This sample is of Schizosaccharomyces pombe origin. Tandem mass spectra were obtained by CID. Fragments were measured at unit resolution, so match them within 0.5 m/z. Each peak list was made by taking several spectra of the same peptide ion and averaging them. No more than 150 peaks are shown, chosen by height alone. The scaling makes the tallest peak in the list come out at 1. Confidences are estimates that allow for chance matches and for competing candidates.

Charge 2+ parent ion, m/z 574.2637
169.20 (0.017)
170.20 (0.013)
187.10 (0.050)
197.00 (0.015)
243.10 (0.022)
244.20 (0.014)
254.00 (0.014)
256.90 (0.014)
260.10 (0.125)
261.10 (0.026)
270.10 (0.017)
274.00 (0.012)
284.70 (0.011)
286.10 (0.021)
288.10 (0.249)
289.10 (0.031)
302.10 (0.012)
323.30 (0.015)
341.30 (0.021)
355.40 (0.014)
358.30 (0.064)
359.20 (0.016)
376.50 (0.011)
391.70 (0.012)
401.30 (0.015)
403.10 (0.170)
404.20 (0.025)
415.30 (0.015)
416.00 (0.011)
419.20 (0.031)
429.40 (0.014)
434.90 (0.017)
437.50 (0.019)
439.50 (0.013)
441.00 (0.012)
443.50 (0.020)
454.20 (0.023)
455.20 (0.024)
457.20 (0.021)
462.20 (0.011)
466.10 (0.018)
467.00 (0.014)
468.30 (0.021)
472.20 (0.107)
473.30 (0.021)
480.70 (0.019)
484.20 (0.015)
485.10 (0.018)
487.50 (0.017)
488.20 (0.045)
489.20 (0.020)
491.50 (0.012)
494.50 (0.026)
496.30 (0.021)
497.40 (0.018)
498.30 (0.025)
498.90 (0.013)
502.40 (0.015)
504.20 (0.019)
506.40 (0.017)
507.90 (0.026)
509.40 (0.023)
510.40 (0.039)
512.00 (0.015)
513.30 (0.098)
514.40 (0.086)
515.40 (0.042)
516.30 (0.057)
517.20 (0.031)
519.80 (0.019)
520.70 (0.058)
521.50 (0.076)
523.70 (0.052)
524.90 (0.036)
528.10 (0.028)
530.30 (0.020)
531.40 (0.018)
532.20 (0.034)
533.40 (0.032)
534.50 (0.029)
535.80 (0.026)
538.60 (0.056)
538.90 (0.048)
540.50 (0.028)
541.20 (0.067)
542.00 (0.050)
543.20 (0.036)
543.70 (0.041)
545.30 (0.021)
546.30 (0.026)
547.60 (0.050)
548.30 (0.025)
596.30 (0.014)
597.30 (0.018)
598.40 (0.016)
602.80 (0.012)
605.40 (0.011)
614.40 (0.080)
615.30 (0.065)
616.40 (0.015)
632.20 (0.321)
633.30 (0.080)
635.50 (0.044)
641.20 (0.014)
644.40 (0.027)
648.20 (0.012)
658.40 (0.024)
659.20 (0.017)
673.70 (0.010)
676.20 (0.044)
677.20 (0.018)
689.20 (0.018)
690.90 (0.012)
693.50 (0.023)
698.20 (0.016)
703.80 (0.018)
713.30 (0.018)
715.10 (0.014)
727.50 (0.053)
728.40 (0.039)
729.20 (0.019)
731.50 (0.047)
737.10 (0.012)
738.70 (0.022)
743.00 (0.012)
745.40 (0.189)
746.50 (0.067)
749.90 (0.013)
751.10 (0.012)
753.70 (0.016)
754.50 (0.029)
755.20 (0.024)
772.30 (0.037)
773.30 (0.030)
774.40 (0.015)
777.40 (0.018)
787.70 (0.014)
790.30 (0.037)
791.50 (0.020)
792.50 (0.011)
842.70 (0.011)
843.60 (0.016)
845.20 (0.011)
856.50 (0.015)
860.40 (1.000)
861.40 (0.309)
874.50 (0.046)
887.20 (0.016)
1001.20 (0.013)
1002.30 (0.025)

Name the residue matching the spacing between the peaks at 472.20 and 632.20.
That is a gap of 160.00, so it matches cysteine (C) with carbamidomethylation (residue mass 160.03).

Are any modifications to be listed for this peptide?
Yes; carbamidomethylation on C5.

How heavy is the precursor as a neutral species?
1146.513 Da, where the mass equals 2 times (m/z − 1.00728).

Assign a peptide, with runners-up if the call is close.
TWDIC(+57.02)NPNK
Estimated probability: 99%
Could also be: none

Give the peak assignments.
y2 261.10
y3 358.30
y4 472.20
y5 632.20
y6 745.40
y7 860.40
b2 288.10
b3 403.10
b4 516.30
b5 676.20
b6 790.30
y2-H2O 243.10
y4-NH3 455.20
b4-H2O 498.30
b6-H2O 772.30
a2 260.10
y3 isotope 359.20
b3 isotope 404.20
y4 isotope 473.30
y5 isotope 633.30
b5 isotope 677.20
y6 isotope 746.50
y7 isotope 861.40